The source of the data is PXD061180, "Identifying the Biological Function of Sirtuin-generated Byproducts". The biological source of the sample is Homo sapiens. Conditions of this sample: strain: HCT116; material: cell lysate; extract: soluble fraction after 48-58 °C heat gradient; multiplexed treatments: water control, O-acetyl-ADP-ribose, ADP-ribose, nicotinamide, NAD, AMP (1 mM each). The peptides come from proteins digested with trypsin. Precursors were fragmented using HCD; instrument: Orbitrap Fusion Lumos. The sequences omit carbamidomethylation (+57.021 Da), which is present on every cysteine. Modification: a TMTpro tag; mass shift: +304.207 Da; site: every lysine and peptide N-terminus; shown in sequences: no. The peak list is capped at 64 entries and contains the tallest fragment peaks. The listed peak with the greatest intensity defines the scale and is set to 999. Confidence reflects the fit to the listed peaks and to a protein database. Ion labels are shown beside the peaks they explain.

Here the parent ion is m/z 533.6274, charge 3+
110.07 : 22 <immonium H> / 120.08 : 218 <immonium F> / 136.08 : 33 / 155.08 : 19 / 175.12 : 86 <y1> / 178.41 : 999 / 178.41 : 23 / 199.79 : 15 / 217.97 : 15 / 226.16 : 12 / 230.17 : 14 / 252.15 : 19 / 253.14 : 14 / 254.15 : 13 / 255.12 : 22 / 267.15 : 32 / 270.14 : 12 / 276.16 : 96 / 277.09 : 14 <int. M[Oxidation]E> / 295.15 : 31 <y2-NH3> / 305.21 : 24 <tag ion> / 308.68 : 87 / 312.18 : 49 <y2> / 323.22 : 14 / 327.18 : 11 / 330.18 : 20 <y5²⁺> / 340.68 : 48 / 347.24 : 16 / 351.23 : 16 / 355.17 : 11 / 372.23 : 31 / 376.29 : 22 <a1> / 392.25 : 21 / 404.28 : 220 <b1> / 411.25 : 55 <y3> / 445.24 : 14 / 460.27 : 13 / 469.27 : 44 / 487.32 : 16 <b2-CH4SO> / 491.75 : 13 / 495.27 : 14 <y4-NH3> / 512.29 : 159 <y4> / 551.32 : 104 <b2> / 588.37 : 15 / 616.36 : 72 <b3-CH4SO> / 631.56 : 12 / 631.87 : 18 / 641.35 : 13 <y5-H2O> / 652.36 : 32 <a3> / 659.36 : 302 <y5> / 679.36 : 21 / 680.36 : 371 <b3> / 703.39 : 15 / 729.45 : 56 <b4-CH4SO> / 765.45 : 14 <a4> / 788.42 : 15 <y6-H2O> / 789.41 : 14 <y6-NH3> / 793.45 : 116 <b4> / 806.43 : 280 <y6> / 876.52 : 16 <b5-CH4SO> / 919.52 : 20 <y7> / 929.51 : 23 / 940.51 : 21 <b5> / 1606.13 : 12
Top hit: VM[Oxidation]ELFFTVHR
Est. probability: 99%
Runners-up: none close
Mods: oxidation on M2
Elemental formula: C68[13C]7H116N16[15N]2O18S
Monoisotopic mass: 1597.8611 Da
Intensity explained: 57%
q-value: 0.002
Source protein: Exportin-4 (XPO4, Q9C0E2)
Location: 274-283
Species: Homo sapiens
Observed mass: 1597.860 Da
Stretches of unproven order: none